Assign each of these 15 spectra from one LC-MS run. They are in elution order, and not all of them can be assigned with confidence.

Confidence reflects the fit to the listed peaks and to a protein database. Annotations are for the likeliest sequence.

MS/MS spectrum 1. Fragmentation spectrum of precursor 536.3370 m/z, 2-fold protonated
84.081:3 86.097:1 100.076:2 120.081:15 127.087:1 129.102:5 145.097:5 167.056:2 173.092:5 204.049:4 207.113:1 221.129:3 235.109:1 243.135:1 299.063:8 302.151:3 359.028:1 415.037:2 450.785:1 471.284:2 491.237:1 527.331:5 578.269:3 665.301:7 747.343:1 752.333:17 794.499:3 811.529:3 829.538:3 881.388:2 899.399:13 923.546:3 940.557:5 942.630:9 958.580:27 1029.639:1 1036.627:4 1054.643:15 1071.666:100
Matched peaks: 829.54 [y6] | 942.63 [y7 +L] | 243.14 [b2 +EL] | 811.53 [b6] | 794.50 [b6-NH3] | 923.55 [b7-NH3] | 527.33 [prec-H2O^2] | 1071.67 [prec] | 84.08 [imm K-NH3] | 86.10 [imm L/I]
Likeliest peptide: ELRRKKEI
Conf.: fairly confident
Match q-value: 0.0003
Species: Homo sapiens

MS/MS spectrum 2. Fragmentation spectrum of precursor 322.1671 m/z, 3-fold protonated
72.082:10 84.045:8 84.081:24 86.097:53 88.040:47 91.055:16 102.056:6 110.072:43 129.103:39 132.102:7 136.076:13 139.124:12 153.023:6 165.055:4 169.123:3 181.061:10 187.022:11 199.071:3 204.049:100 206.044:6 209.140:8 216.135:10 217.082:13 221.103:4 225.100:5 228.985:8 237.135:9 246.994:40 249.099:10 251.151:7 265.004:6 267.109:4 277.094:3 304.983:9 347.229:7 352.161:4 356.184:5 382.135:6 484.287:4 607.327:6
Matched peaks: 132.10 [y1 +L] | 347.23 [y3 +SK] | 484.29 [y4 +H] | 382.14 [b3 +DEH] | 88.04 [a1] | 217.08 [a2] | 72.08 [imm V] | 84.05 [imm E-H2O] | 84.08 [imm K-NH3] | 86.10 [imm L/I] | 102.06 [imm E] | 110.07 [imm H]
Likeliest peptide: DEHVHSKL
Conf.: confident
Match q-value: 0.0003
Species: Homo sapiens

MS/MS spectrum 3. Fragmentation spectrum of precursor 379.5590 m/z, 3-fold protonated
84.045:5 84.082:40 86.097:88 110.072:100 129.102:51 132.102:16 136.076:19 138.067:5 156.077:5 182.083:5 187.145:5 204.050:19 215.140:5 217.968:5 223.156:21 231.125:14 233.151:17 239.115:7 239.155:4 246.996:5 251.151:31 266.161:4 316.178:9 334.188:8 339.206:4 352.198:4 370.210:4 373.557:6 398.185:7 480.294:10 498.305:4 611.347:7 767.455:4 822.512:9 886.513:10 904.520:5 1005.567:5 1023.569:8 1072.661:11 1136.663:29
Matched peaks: 132.10 [y1 +L] | 233.15 [y2 +T] | 370.21 [y3 +H] | 498.31 [y4 +K] | 886.51 [y7 +M(ox)IK] | 251.15 [b2 +HL] | 398.19 [b3 +M(ox)] | 767.46 [b6 +IKK] | 904.52 [b7 +H] | 1005.57 [b8 +T] | 215.14 [y2-H2O] | 352.20 [y3-H2O] | 480.29 [y4-H2O] | 334.19 [b3-CH4SO] | 223.16 [a2] | 373.56 [prec-H2O^3] | 1136.66 [prec] | 239.12 [int HT] | 266.16 [int KH] | 84.08 [imm K-NH3] | 86.10 [imm L/I] | 110.07 [imm H]
Likeliest peptide: HLM(ox)IKKHTL
Conf.: confident
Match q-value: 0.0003
Species: Homo sapiens

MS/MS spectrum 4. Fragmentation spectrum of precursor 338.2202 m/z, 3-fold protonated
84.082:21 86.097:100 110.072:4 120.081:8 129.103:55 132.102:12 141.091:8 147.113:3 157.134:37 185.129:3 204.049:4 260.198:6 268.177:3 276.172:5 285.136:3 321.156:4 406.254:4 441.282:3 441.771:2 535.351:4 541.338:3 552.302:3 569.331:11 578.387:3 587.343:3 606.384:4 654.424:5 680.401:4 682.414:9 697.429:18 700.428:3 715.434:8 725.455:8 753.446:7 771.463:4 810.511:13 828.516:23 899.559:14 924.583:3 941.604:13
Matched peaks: 132.10 [y1 +L] | 260.20 [y2 +K] | 700.43 [y5 +RHF] | 828.52 [y6 +K] | 941.60 [y7 +L] | 185.13 [b2 +AL] | 606.38 [b5 +KRH] | 753.45 [b6 +F] | 441.28 [b7^2 +K] | 406.25 [y6-NH3^2] | 924.58 [y7-NH3] | 157.13 [a2] | 578.39 [a5] | 725.46 [a6] | 276.17 [int FK] | 285.14 [int HF] | 535.35 [int LKRH] | 569.33 [int KRHF] | 84.08 [imm K-NH3] | 86.10 [imm L/I] | 110.07 [imm H] | 120.08 [imm F]
Likeliest peptide: ALKRHFKL
Conf.: confident
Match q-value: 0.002
Species: Homo sapiens

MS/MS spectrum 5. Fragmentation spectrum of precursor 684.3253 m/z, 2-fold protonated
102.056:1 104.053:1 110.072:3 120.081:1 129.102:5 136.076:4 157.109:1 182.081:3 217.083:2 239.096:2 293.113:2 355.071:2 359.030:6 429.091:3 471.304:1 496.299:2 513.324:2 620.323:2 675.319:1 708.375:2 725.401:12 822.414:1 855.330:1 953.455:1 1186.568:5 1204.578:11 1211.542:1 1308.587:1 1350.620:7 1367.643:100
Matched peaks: 182.08 [y1 +Y] | 855.33 [y7] | 1211.54 [y10 +SIR] | 513.32 [b4] | 725.40 [b6 +PD] | 1186.57 [b10] | 293.11 [y2-H2O] | 496.30 [b4-NH3] | 708.38 [b6-NH3] | 822.41 [b7-NH3] | 953.46 [b8-NH3] | 675.32 [prec-H2O^2] | 1367.64 [prec] | 102.06 [imm E] | 104.05 [imm M] | 136.08 [imm Y]
Likeliest peptide: RSIRPDNMSEY
Conf.: fairly confident
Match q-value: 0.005

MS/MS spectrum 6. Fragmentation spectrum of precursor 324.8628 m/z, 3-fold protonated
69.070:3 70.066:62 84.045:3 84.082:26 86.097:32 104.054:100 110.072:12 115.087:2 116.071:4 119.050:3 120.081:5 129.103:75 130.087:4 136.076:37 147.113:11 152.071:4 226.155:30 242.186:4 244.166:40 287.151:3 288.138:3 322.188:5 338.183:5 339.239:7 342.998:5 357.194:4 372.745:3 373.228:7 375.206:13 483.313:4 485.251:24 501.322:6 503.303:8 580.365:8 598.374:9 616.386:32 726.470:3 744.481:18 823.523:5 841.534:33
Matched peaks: 147.11 [y1 +K] | 244.17 [y2 +P] | 375.21 [y3 +M] | 503.30 [y4 +K] | 616.39 [y5 +I] | 744.48 [y6 +K] | 372.75 [y6^2] | 841.53 [y7 +P] | 357.19 [b3 +MPK] | 598.37 [b5 +IK] | 129.10 [y1-H2O] | 130.09 [y1-NH3] | 226.16 [y2-H2O] | 580.37 [b5-H2O] | 242.19 [int KI] | 339.24 [int PKI] | 373.23 [int IKM] | 501.32 [int KIKM] | 70.07 [imm P] | 84.08 [imm K-NH3] | 86.10 [imm L/I] | 104.05 [imm M]
Likeliest peptide: MPKIKMPK
Conf.: confident
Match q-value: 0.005
Species: Homo sapiens

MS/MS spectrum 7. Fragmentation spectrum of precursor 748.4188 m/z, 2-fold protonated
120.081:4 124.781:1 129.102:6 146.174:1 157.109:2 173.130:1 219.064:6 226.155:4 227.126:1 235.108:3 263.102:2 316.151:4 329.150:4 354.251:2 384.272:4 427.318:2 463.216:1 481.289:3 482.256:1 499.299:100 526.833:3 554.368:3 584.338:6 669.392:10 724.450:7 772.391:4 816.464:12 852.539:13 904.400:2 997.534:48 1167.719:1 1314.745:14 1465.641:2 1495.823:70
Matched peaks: 329.15 [y2 +FY] | 772.39 [y6] | 997.53 [y8 +PK] | 384.27 [b3 +RVK] | 499.30 [b4 +D] | 724.45 [b6 +PK] | 852.54 [b7 +K] | 526.83 [b9^2 +SL] | 584.34 [b10^2 +D] | 1314.75 [b11 +F] | 481.29 [b4-H2O] | 1495.82 [prec] | 226.16 [int PK] | 235.11 [int DF-CO] | 263.10 [int DF] | 316.15 [int SLD] | 354.25 [int PKK] | 463.22 [int SLDF] | 554.37 [int PKKSL] | 669.39 [int PKKSLD] | 120.08 [imm F]
Likeliest peptide: RVKDPKKSLDFY
Conf.: confident
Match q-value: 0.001
Species: Homo sapiens

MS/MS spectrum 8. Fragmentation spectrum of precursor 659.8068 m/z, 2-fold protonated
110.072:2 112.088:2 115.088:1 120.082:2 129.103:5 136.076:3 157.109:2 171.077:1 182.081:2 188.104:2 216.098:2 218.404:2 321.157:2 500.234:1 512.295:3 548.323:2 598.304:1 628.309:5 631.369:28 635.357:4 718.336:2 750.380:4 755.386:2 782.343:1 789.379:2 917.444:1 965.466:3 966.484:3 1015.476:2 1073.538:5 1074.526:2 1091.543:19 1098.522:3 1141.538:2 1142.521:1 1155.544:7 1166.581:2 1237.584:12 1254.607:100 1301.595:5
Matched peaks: 182.08 [y1 +Y] | 755.39 [y6] | 1015.48 [y8 +ME] | 782.34 [b6] | 321.16 [y2-NH3] | 718.34 [b6-CH4SO] | 112.09 [imm R-NH3] | 120.08 [imm F] | 136.08 [imm Y]
Likeliest peptide: RM(ox)MEAFAQRY
Conf.: leaning
Alternatives: RMM(ox)EAFAQRY (doubtful)

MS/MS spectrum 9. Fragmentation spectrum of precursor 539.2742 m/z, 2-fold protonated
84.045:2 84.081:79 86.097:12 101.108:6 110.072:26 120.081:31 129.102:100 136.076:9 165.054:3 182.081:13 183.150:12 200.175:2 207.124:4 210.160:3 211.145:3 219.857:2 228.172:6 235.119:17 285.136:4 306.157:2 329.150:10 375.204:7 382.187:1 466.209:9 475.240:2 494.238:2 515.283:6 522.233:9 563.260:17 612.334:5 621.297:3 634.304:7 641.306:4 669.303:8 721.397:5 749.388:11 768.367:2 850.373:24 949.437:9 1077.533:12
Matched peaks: 182.08 [y1 +Y] | 329.15 [y2 +F] | 466.21 [y3 +H] | 563.26 [y4 +P] | 634.30 [y5 +A] | 850.37 [y7 +TD] | 949.44 [y8 +V] | 228.17 [b2 +KV] | 515.28 [b5 +TDA] | 612.33 [b6 +P] | 749.39 [b7 +H] | 375.20 [b7^2] | 210.16 [b2-H2O] | 211.15 [b2-NH3] | 101.11 [a1] | 200.18 [a2] | 721.40 [a7] | 1077.53 [prec] | 207.12 [int PH-CO] | 235.12 [int PH] | 285.14 [int HF] | 306.16 [int APH] | 382.19 [int PHF] | 84.08 [imm K-NH3] | 110.07 [imm H] | 120.08 [imm F] | 136.08 [imm Y]
Likeliest peptide: KVTDAPHFY
Conf.: confident
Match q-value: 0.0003
Species: Homo sapiens

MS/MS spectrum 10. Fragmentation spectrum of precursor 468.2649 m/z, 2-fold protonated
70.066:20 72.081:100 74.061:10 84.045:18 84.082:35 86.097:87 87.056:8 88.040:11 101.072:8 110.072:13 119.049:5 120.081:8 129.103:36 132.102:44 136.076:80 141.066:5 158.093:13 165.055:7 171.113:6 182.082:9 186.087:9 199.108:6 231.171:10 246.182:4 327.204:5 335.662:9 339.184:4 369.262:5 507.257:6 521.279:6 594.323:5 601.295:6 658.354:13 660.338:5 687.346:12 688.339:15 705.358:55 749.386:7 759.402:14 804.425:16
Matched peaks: 132.10 [y1 +L] | 231.17 [y2 +V] | 199.11 [b2 +TP] | 327.20 [b3 +K] | 705.36 [b6 +YSQ] | 804.43 [b7 +V] | 687.35 [b6-H2O] | 688.34 [b6-NH3] | 74.06 [a1] | 171.11 [a2] | 507.26 [int KYSQ] | 70.07 [imm P] | 72.08 [imm V] | 84.05 [imm Q-NH3] | 84.08 [imm K-NH3] | 86.10 [imm L/I] | 101.07 [imm Q] | 136.08 [imm Y]
Likeliest peptide: TPKYSQVL
Conf.: fairly confident
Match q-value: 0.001
Species: Homo sapiens

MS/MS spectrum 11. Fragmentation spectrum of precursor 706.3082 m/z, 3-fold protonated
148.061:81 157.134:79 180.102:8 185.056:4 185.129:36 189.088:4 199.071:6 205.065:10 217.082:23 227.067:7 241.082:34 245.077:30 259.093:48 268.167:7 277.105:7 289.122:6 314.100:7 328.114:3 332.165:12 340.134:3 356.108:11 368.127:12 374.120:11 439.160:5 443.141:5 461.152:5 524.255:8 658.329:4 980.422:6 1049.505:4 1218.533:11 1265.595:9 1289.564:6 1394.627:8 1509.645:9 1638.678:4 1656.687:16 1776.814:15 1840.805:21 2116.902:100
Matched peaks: 148.06 [y1 +E] | 277.11 [y2 +E] | 185.13 [b2 +AL] | 332.17 [b3 +M(ox)] | 1840.81 [b16] | 259.09 [y2-H2O] | 374.12 [y3-H2O] | 268.17 [b3-CH4SO] | 1776.81 [b16-CH4SO] | 157.13 [a2] | 2116.90 [prec] | 189.09 [int SE-CO] | 199.07 [int SE-H2O] | 205.07 [int M(ox)G] | 217.08 [int SE] | 227.07 [int ED-H2O] | 245.08 [int ED] | 368.13 [int M(ox)GY] | 461.15 [int DSEE]
Likeliest peptide: ALM(ox)GYATHKYLDSEEDEE
Conf.: tentative

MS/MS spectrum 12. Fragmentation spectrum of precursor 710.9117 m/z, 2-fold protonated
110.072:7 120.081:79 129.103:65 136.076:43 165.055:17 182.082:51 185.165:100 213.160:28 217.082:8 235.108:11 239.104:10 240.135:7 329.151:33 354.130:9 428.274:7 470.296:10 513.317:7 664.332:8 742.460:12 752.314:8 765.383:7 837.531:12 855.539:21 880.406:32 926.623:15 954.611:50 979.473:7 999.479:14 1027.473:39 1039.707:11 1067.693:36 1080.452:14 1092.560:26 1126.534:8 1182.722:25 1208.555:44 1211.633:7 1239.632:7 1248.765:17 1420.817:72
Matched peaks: 182.08 [y1 +Y] | 239.10 [y2 +G] | 354.13 [y3 +D] | 513.32 [b4] | 742.46 [b6 +TK] | 855.54 [b7 +I] | 428.27 [b7^2] | 954.61 [b8 +V] | 1067.69 [b9 +I] | 1182.72 [b10 +D] | 837.53 [b7-H2O] | 1039.71 [a9] | 1420.82 [prec] | 136.08 [imm Y]
Likeliest peptide: KLRDTKIVIDGY
Conf.: confident
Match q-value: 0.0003
Species: Homo sapiens

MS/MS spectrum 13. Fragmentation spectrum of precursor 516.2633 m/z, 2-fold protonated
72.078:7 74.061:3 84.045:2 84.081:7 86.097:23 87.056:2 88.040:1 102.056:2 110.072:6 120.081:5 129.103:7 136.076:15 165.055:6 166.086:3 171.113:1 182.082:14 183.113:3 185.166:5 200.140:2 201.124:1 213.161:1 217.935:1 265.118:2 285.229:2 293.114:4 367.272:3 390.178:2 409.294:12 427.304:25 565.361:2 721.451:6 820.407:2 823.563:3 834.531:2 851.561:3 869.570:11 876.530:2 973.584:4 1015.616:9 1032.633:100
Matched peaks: 182.08 [y1 +Y] | 390.18 [y3 +HA] | 200.14 [a2] | 72.08 [imm V] | 84.05 [imm Q-NH3] | 86.10 [imm L/I] | 88.04 [imm D] | 110.07 [imm H] | 136.08 [imm Y]
Likeliest peptide: QVDLSVHAY
Conf.: fairly confident
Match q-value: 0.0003
Species: Homo sapiens

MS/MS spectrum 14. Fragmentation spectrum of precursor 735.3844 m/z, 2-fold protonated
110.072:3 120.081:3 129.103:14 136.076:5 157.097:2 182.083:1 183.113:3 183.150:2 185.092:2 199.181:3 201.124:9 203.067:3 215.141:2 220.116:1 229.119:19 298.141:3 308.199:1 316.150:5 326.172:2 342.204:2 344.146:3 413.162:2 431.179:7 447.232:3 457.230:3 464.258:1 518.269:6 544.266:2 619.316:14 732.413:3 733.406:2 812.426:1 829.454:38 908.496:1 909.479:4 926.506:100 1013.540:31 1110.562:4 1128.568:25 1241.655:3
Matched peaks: 447.23 [y4] | 518.27 [y5 +A] | 619.32 [y6 +T] | 829.45 [y8 +PI] | 926.51 [y9 +P] | 1013.54 [y10 +S] | 1128.57 [y11 +D] | 1241.66 [y12 +I] | 229.12 [b2 +LD] | 342.20 [b3 +I] | 457.23 [b4 +D] | 544.27 [b5 +S] | 812.43 [y8-NH3] | 908.50 [y9-H2O] | 909.48 [y9-NH3] | 1110.56 [y11-H2O] | 201.12 [a2] | 157.10 [int SP-CO] | 185.09 [int SP] | 203.07 [int DS] | 215.14 [int IT] | 298.14 [int IDS-H2O] | 308.20 [int PPI] | 316.15 [int IDS] | 344.15 [int DID] | 431.18 [int DIDS]
Likeliest peptide: LDIDSPPITARNTG
Conf.: confident
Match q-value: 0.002
Species: Homo sapiens

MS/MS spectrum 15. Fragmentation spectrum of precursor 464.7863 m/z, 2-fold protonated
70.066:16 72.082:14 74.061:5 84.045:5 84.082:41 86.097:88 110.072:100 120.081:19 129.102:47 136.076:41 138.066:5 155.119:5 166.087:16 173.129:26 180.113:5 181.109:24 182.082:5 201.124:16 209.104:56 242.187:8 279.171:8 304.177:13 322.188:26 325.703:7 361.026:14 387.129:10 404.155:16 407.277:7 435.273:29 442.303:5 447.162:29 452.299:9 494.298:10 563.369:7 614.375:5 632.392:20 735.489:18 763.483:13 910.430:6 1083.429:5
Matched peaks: 166.09 [y1 +F] | 279.17 [y2 +L] | 494.30 [y4 +KS] | 209.10 [b2 +HA] | 322.19 [b3 +L] | 435.27 [b4 +I] | 563.37 [b5 +K] | 325.70 [b6^2 +S] | 763.48 [b7 +L] | 304.18 [b3-H2O] | 632.39 [b6-H2O] | 181.11 [a2] | 407.28 [a4] | 735.49 [a7] | 173.13 [int SL-CO] | 201.12 [int SL] | 242.19 [int IK] | 442.30 [int LIKS] | 84.08 [imm K-NH3] | 86.10 [imm L/I] | 110.07 [imm H] | 120.08 [imm F]
Likeliest peptide: HALIKSLF
Conf.: confident
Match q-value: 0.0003
Species: Homo sapiens

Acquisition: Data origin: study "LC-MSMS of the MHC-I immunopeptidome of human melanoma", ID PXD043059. Material from Homo sapiens was analysed. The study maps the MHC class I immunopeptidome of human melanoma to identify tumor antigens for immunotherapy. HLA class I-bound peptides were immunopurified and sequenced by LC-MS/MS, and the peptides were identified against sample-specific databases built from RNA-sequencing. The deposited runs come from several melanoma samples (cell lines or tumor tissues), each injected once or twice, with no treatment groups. Sample details: extract: MHC class I immunoprecipitated peptides. No protease step here; the peptides were measured undigested. The measurements were made on orbitrap.